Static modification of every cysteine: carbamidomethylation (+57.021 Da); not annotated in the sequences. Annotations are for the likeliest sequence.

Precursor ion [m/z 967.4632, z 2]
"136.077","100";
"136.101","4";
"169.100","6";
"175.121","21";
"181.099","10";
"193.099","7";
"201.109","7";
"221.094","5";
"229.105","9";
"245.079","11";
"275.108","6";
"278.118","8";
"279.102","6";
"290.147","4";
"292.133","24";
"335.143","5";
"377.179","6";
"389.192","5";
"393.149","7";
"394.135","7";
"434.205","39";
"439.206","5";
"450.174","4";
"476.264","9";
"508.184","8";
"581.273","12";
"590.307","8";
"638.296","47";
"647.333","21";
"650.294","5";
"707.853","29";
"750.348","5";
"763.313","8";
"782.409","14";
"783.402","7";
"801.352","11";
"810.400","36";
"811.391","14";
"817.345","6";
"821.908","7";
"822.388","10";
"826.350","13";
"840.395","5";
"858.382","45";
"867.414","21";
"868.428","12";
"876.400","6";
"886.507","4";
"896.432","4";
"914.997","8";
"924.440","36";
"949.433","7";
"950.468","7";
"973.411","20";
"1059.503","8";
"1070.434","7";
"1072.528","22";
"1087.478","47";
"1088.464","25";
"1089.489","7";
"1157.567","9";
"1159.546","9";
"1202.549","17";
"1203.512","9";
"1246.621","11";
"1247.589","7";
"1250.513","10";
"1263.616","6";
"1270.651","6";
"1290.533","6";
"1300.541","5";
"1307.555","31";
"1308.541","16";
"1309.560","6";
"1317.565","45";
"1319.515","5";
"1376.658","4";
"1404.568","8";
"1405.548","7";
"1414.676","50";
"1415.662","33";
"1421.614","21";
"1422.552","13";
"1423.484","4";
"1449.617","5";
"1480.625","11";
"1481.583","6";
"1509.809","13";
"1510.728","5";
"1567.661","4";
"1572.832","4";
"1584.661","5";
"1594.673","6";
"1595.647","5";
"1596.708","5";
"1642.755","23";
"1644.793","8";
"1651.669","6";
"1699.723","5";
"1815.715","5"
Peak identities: 136.077 is imm(Y), 175.121 is y1, 275.108 is b2-17, 290.147 is y2, 292.133 is b2, 707.853 is y14^2, 763.313 is y7, 858.382 is y8-18, 876.400 is y8, 1072.528 is y10, 1159.546 is y11, 1414.676 is y14, 1642.755 is y16
Possible identities:
1. YQPMPASSPVICAGGQDR	0.80
2. another sequence or form	0.20
Neutral mass: 1932.912 Da

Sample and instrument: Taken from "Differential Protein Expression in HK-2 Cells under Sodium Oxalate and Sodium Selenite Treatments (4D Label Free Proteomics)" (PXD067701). The sample was taken from Homo sapiens. Experimental condition: strain: HK-2; material: cells; treatment: sodium oxalate. Cleaved with trypsin. The instrument was Q Exactive, and the fragmentation method was HCD.